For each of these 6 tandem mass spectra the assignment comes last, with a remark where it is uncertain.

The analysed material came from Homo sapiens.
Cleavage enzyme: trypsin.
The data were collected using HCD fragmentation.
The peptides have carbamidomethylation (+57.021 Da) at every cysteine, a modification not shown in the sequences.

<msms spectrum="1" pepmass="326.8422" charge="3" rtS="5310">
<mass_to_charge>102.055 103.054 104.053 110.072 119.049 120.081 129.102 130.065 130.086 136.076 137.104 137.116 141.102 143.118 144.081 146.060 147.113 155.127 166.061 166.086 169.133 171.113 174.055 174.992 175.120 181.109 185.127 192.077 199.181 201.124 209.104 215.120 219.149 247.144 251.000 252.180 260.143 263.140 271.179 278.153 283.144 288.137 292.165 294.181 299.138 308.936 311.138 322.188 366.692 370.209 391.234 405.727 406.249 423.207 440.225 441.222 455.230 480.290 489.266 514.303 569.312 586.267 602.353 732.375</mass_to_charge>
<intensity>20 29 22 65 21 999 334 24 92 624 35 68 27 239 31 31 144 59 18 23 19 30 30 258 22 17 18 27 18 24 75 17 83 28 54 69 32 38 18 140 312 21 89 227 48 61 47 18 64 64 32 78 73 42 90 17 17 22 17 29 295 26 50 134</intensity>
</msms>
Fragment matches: [(147.113, "y1"), (278.153, "y2"), (406.249, "y3"), (569.312, "y4"), (732.375, "y5"), (366.692, "y5 2+"), (440.225, "y6 2+"), (247.144, "b2"), (129.102, "y1-H2O"), (130.086, "y1-NH3"), (260.143, "y2-H2O"), (219.149, "a2"), (283.144, "int FY-CO"), (292.165, "int YK"), (311.138, "int FY"), (423.207, "int YKM"), (455.230, "int YYK"), (586.267, "int YYKM"), (104.053, "imm(M)"), (120.081, "imm(F)"), (136.076, "imm(Y)")]
Sequences that fit:
1) VFYYKMK, probability 0.99
Residues whose order the peaks leave open: none

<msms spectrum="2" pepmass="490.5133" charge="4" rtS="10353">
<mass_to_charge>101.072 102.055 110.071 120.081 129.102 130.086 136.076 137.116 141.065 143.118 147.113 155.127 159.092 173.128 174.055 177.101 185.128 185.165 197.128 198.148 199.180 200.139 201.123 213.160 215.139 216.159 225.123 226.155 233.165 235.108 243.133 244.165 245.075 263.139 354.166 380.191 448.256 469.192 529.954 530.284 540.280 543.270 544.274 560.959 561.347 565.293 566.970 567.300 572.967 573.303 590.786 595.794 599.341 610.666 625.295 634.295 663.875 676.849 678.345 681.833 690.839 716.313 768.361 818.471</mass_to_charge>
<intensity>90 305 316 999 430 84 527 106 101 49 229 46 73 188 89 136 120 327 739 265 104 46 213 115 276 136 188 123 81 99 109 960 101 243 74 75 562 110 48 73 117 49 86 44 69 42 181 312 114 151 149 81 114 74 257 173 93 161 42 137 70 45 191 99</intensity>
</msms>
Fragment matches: [(147.113, "y1"), (244.165, "y2"), (448.256, "y4"), (818.471, "y8"), (243.133, "b2"), (129.102, "y1-H2O"), (130.086, "y1-NH3"), (226.155, "y2-H2O"), (225.123, "b2-H2O"), (354.166, "b3-H2O"), (469.192, "b4-H2O"), (590.786, "b10-NH3 2+"), (634.295, "b11-NH3 2+"), (690.839, "b12-NH3 2+"), (102.055, "a1"), (215.139, "a2"), (173.128, "int SI-CO"), (201.123, "int SI"), (245.075, "int ED"), (101.072, "imm(Q)"), (110.071, "imm(H)"), (120.081, "imm(F)")]
Sequences that fit:
1) ELEDFKLQHGSILGFPK selected as M+1, probability 0.55
2) ELEDFKLQ[Deamidated]HGSILGFPK, probability 0.30

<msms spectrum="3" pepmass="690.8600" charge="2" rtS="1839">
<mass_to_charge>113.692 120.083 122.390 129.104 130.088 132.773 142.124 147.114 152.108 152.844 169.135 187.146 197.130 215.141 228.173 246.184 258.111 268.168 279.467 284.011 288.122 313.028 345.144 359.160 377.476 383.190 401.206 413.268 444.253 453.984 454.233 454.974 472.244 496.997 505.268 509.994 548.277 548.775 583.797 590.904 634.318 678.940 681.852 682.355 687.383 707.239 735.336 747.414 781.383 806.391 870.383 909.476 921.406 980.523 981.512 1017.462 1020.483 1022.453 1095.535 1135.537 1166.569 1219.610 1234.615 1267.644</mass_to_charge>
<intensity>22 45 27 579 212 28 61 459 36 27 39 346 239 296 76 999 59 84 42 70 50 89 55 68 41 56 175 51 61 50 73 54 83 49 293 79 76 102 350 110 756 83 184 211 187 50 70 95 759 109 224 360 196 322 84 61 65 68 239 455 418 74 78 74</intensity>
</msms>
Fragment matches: [(147.114, "y1"), (246.184, "y2"), (505.268, "y5"), (781.383, "y7"), (909.476, "y8"), (980.523, "y9"), (1095.535, "y10"), (548.277, "y10 2+"), (1166.569, "y11"), (583.797, "y11 2+"), (1267.644, "y12"), (634.318, "y12 2+"), (215.141, "b2"), (401.206, "b4"), (472.244, "b5"), (747.414, "b7"), (1135.537, "b11"), (1234.615, "b12"), (129.104, "y1-H2O"), (130.088, "y1-NH3"), (228.173, "y2-H2O"), (197.130, "b2-H2O"), (268.168, "b3-H2O"), (383.190, "b4-H2O"), (454.233, "b5-H2O"), (187.146, "a2"), (444.253, "a5"), (681.852, "p-H2O 2+"), (682.355, "p-NH3 2+"), (258.111, "int ADA"), (288.122, "int TAD"), (359.160, "int TADA"), (120.083, "imm(F)"), (548.775, "y10 2+ isotope")]
Sequences that fit:
1) LTADAKFESGDVK, probability 0.99
Residues whose order the peaks leave open: S9-D11

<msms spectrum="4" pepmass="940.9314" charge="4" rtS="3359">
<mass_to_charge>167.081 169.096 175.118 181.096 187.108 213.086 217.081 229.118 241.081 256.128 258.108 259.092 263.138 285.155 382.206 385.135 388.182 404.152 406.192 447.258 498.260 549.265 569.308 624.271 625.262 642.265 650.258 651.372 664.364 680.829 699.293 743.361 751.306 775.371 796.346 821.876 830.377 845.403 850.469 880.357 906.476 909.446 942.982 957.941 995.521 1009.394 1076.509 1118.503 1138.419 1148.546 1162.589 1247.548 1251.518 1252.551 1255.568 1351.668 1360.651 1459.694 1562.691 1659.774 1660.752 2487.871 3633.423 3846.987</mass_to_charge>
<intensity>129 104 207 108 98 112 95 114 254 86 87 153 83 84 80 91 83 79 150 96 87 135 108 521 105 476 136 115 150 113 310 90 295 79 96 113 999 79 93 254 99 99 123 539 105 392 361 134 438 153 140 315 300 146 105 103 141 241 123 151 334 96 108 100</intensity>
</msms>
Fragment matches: [(406.192, "y4"), (650.258, "y6"), (751.306, "y7"), (880.357, "y8"), (1009.394, "y9"), (1138.419, "y10"), (1251.518, "y11"), (1562.691, "y14"), (1659.774, "y15"), (830.377, "y15 2+"), (957.941, "y18 2+"), (642.265, "b7"), (699.293, "b8"), (796.346, "b9"), (1118.503, "b12"), (1247.548, "b13"), (1360.651, "b14"), (1459.694, "b15"), (388.182, "y4-H2O"), (821.876, "y15-NH3 2+"), (385.135, "b4-H2O"), (624.271, "b7-H2O"), (169.096, "int PA"), (217.081, "int ES"), (229.118, "int VE"), (241.081, "int EE-H2O"), (256.128, "int SPA"), (258.108, "int QE"), (259.092, "int EE"), (549.265, "int PPPQE"), (651.372, "int PPTLLE"), (664.364, "int PPQELV")]
Sequences that fit:
1) EGESPAAGPPPQELVEEEPSAPPTLLEEETEDGSDK, probability 0.85
Residues whose order the peaks leave open: E1-A7, P10-Q12, P19-A21, P23-L25, E31-D32, G33-K36

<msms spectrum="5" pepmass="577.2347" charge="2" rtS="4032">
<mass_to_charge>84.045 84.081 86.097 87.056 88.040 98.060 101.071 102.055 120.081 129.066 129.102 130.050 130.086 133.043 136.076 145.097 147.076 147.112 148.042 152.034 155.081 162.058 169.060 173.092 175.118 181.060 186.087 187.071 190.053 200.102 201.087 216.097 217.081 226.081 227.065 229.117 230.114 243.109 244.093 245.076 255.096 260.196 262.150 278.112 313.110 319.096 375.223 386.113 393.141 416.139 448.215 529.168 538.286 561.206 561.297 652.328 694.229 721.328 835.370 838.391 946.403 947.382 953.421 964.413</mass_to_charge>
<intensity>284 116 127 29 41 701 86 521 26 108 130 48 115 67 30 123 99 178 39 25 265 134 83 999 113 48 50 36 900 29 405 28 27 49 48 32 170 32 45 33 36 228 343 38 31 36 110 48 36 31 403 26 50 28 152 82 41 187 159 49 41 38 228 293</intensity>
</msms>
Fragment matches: [(175.118, "y1"), (262.150, "y2"), (448.215, "y4"), (561.297, "y5"), (721.328, "y6"), (835.370, "y7"), (964.413, "y8"), (190.053, "b1"), (319.096, "b2"), (216.097, "y4-NH3 2+"), (946.403, "y8-H2O"), (947.382, "y8-NH3"), (255.096, "b2-CH4SO"), (529.168, "b4-CH4SO"), (162.058, "a1"), (84.045, "imm(E-H2O)"), (86.097, "imm(L/I)"), (87.056, "imm(N)"), (102.055, "imm(E)"), (133.043, "imm(C(cam))")]
Sequences that fit:
1) [Acetyl]-M[Oxidation]ENCLGESR, probability 0.99
Residues whose order the peaks leave open: G6-E7

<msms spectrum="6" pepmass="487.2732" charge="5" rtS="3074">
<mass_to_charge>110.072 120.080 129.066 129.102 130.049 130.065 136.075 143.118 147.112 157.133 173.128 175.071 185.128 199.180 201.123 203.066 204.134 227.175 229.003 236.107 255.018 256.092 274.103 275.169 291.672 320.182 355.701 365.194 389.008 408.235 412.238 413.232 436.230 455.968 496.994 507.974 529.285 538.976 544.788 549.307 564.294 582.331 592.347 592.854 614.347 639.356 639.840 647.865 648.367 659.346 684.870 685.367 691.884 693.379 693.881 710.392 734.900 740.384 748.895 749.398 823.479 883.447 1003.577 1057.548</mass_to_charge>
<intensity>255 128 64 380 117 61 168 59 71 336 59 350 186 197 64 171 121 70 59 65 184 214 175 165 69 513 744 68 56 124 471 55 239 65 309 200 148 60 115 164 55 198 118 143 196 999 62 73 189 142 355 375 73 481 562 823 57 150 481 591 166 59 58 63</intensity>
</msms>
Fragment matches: [(147.112, "y1"), (204.134, "y2"), (275.169, "y3"), (582.331, "y6"), (291.672, "y6 2+"), (639.356, "y7"), (320.182, "y7 2+"), (710.392, "y8"), (355.701, "y8 2+"), (823.479, "y9"), (203.066, "b2"), (274.103, "b3"), (614.347, "b6"), (1003.577, "b9"), (684.870, "b12 2+"), (748.895, "b13 2+"), (129.102, "y1-H2O"), (256.092, "b3-H2O"), (740.384, "b13-NH3 2+"), (175.071, "a2"), (129.066, "int AG"), (157.133, "int AL-CO"), (185.128, "int AL"), (199.180, "int LL-CO"), (227.175, "int LL"), (365.194, "int LHN"), (110.072, "imm(H)"), (136.075, "imm(Y)"), (685.367, "b12 2+ isotope"), (749.398, "b13 2+ isotope")]
Sequences that fit:
1) DSALKVLYLHNNQLLAGGLHAGK, probability 0.99
Residues whose order the peaks leave open: D1-S2, L4-V6, L7-L9, H10-N12, G18-H20